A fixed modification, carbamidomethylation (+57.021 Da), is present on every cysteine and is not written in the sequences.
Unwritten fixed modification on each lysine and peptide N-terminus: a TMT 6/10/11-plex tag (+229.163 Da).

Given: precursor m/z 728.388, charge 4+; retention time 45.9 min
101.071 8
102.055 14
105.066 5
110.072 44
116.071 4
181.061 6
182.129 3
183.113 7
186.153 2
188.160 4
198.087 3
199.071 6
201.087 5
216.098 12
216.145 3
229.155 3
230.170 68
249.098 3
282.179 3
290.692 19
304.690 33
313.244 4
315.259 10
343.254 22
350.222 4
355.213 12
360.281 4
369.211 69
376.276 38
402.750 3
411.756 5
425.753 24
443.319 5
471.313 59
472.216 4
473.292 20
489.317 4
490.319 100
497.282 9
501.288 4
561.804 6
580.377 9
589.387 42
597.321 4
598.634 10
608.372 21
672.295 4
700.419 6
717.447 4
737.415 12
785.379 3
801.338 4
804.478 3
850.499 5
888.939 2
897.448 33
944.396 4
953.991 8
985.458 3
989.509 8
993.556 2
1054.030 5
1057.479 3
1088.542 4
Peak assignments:
y(2)	490.319
b(4)^2+	369.211
tag ion	230.170
b(2)	471.313
immonium H	110.072
y(3)	589.387
y(1)	376.276
b(3)^2+	304.690
b(13)^2+	897.448
b(5)^2+	425.753
b(1)	343.254
b(3)	608.372
y(2)-NH3	473.292
immonium E	102.055
b(4)	737.415
internal-SQ	216.098
b(13)^3+	598.634
a(1)	315.259
b(6)^2+	497.282
a(3)	580.377
immonium Q	101.071
b(15)^2+	989.509
b(14)^2+	953.991
y(4)-NH3	700.419
b(7)^2+	561.804
b(5)	850.499
b(16)^2+	1054.030
a(2)	443.319
internal-EA	201.087
internal-ERAD	472.216
b(17)-H2O^2+	1088.542
b(8)^2+	597.321
y(4)	717.447
y(5)	804.478
internal-SQ-H2O	198.087
b(13)-NH3^2+	888.939
b(6)	993.556
Peptide candidates:
1. IQHELE[Methyl]EAEERADIAESQVNK (confidence 0.45)
2. LQHELE[Methyl]EAEERADIAESQVNK (confidence 0.45)

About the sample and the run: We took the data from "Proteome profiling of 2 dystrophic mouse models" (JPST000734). Origin (species): Mus musculus. The digest was prepared with trypsin. Fragment spectra were generated by HCD and measured on Q Exactive.